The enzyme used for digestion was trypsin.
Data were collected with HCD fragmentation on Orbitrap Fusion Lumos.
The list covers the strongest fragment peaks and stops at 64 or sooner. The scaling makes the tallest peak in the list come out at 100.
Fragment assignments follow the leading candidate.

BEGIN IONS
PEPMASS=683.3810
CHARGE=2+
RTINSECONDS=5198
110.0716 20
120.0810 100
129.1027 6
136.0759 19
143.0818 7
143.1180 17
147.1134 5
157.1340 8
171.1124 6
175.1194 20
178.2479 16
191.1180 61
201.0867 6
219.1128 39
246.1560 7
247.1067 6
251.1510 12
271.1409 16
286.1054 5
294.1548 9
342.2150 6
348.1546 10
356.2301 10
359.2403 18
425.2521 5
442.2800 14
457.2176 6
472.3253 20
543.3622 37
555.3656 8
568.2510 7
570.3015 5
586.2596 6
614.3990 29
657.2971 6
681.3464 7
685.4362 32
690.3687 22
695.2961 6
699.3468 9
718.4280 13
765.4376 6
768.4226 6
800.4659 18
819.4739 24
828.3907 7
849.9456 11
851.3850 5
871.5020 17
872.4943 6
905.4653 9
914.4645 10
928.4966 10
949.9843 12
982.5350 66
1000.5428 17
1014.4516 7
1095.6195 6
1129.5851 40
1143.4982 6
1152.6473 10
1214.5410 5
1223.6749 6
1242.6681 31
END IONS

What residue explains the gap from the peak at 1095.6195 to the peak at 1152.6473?
The two peaks differ by 57.0278; this matches glycine (G), residue mass 57.0215.

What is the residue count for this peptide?
Residues: 13.

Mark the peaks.
175.1194 is y1 | 442.2800 is y4 | 555.3656 is y5 | 718.4280 is y6 | 819.4739 is y7 | 982.5350 is y8 | 1095.6195 is y9 | 1152.6473 is y10 | 1223.6749 is y11 | 143.0818 is b2 | 271.1409 is b4 | 425.2521 is y4-NH3 | 136.0759 is Imm-Y

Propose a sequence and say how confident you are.
AAAGIYTYLPLGR 0.99
Likely also present: FAEYGVHLEEADAAAILAR, 3+, precursor 682.68. Ions: 219.1128 is b2 | 246.1560 is y2 | 348.1546 is b3 | 359.2403 is y3 | 472.3253 is y4 | 543.3622 is y5 | 614.3990 is y6 | 685.4362 is y7 | 800.4659 is y8 | 871.5020 is y9 | 1000.5428 is y10 | 1129.5851 is y11 | 1242.6681 is y12